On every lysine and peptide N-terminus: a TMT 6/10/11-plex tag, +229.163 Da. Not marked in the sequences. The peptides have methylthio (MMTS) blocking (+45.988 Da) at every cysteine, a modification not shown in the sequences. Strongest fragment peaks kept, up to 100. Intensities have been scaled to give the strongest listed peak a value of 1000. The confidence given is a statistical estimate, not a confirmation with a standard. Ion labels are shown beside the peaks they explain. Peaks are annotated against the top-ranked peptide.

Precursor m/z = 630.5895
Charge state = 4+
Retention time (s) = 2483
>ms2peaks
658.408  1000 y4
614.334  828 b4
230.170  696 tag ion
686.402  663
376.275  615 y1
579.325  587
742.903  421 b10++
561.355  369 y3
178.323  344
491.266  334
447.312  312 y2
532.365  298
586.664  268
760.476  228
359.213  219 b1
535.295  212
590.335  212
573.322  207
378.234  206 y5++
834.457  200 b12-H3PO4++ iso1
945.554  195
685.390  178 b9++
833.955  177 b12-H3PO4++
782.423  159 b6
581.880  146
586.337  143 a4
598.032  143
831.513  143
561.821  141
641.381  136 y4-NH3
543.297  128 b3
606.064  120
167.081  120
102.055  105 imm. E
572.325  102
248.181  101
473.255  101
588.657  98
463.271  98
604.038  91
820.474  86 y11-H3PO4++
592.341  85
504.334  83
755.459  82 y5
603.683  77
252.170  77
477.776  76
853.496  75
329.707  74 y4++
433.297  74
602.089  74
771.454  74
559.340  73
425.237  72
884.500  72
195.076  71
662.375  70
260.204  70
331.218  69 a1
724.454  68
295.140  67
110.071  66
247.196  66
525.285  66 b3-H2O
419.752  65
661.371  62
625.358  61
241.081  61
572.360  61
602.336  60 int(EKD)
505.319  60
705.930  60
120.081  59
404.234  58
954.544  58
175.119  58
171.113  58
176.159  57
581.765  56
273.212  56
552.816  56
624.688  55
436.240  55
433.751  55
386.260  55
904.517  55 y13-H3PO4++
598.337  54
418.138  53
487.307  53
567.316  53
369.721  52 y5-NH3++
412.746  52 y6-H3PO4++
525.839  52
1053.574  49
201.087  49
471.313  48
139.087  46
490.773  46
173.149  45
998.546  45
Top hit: EPSAPATEKDLS(+79.97)PPNAK - very strong
Elemental formula: C99[13C]12H183N23[15N]3O37P
Calculated monoisotopic mass: 2518.3289 Da
Mass error: +0.0 ppm
Explained intensity: 44%
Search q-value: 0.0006
Protein match: Myosin light chain kinase 2, skeletal/cardiac muscle (Mylk2, Q8VCR8)
Protein positions: 35-51
Measured neutral mass: 2518.329 Da

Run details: The sample originates from Mus musculus. Recorded for this sample: strain: C57BL/6J; material: quadriceps muscle; extract: TiO2 phosphopeptide enrichment (acetyl-lysine flow-through); sex: male; mixed groups: young, aged, aged + Corylin, pooled reference. Digestion enzyme: trypsin. Mass spectrometer used: Orbitrap Fusion Lumos.